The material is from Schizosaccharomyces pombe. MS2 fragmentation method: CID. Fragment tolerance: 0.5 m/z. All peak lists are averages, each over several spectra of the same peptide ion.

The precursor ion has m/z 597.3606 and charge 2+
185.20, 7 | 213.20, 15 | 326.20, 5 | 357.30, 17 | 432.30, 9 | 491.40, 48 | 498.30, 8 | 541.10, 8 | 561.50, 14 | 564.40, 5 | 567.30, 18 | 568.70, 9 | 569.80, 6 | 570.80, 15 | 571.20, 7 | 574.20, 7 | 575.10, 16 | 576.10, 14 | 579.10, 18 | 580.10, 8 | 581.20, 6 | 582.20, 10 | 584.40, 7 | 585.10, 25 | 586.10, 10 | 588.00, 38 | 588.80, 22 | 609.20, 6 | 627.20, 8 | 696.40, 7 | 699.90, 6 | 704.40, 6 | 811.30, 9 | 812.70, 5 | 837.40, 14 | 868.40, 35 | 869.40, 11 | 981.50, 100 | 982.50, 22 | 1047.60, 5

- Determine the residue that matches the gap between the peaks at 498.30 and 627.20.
  The observed gap, 128.90, agrees with the residue mass of glutamate (E), 129.04.

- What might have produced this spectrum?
  LVLGDEPLPLK
Probability correct: 99%

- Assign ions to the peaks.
  981.50 (y9), 491.40 (y9++), 588.00 (parent-H2O++), 868.40 (y8), 982.50 (y9 M+1), 567.30 (y5), 357.30 (y3), 213.20 (b2), 837.40 (b8), 869.40 (y8 M+1), 811.30 (y7), 498.30 (b5), 627.20 (b6), 541.10 (y10++), 185.20 (a2), 609.20 (b6-H2O), 326.20 (b3), 1047.60 (b10)

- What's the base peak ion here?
  Peak m/z 981.50 -> y9: the last 9 residues (LGDEPLPLK), charge 1+.

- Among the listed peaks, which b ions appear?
  b2, b3, b5, b6, b8 and b10.

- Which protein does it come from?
  Putative aldehyde dehydrogenase-like protein C922.07c (SPAC922.07c, Q9URW9), residues 363 to 373.

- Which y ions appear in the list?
  y3, y5, y7, y8, y9 and y10.